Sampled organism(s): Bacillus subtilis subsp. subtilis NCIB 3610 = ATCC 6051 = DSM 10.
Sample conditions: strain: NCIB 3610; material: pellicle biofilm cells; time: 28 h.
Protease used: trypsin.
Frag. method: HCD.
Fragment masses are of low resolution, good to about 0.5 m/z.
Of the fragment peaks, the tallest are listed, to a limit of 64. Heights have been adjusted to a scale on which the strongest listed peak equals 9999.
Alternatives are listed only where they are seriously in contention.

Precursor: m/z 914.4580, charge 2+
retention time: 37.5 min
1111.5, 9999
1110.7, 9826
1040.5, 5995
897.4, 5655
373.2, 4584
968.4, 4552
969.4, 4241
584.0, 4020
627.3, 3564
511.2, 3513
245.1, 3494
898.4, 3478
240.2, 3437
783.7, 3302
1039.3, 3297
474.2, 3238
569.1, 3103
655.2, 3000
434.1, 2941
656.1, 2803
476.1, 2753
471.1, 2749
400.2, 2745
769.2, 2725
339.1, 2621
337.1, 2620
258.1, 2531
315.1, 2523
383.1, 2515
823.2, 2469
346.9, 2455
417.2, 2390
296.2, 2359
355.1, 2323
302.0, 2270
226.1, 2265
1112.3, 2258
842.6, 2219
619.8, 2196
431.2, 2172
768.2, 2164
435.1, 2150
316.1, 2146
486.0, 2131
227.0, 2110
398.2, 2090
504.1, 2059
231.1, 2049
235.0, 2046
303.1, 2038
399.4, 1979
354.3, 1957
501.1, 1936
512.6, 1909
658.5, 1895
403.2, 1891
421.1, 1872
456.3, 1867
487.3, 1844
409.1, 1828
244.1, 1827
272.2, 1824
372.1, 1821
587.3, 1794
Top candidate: LATSTMIAAANYADMKR (firm)
Mods: none
Precursor error: -0.2 ppm
Matched intensity: 26%
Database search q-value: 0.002
Protein: Regulatory protein RapK (rapK, O34930)
Location: 174-190
Measured neutral mass: 1826.901 Da
Order not fixed by the main ion series: L1-S4, M6-I7, N11-D14, M15-R17
Fragment matches: 258.1 -> a(3)+; 355.1 -> b(4)-H2O+; 373.2 -> b(4)+; 417.2 -> y(3)-NH3+; 434.1 -> y(3)+; 456.3 -> b(5)-H2O+; 474.2 -> b(5)+; 587.3 -> b(6)-H2O+; 897.4 -> y(7)+; 898.4 -> y(7)+ isotope; 968.4 -> y(8)+; 1039.3 -> y(9)+; 1110.7 -> y(10)+